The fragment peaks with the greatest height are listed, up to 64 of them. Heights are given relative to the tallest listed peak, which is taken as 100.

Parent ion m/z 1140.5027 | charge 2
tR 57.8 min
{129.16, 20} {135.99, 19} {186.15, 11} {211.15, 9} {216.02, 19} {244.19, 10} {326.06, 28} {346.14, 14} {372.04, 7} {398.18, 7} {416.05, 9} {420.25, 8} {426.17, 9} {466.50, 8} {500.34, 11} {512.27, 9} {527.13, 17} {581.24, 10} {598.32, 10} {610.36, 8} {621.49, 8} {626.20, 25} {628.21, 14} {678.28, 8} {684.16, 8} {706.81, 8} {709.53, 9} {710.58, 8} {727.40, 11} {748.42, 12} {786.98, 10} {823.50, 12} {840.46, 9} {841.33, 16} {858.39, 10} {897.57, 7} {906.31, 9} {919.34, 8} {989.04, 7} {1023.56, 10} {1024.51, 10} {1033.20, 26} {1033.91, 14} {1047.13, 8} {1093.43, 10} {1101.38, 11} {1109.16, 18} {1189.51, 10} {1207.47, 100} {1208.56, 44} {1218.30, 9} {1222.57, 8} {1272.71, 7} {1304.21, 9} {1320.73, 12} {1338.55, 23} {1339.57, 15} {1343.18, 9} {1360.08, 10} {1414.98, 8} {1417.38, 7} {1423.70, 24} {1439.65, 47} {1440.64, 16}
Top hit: SQPLDSNVTMPSTEDEESWK, very likely, 90%
PTMs: none
Calculated mass: 2278.9900 Da
Precursor mass error: +0.4 ppm
Cleavages seen: 8 of 19
Neutral mass: 2278.991 Da
Labelled peaks: b2 = 216.02, a4 = 398.18, y3 = 420.25, b4 = 426.17, b6-H2O = 610.36, b6 = 628.21, y5 = 678.28, b8 = 841.33, y18²⁺ = 1033.20, y9-NH3 = 1093.43, y10 = 1207.47, y10 isotope = 1208.56, y11 = 1338.55, y11 isotope = 1339.57, y12 = 1439.65, y12 isotope = 1440.64

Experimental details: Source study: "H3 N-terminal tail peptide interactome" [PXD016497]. Taxon: Xenopus laevis. Experimental condition: material: egg extract; extract: biotinylated H3.3 N-terminal tail peptide pull-down, streptavidin beads. The digestion used trypsin. The fragmentation method was HCD, and the measurements were made on Orbitrap Fusion. MS2 resolution: low (0.5 m/z tolerance).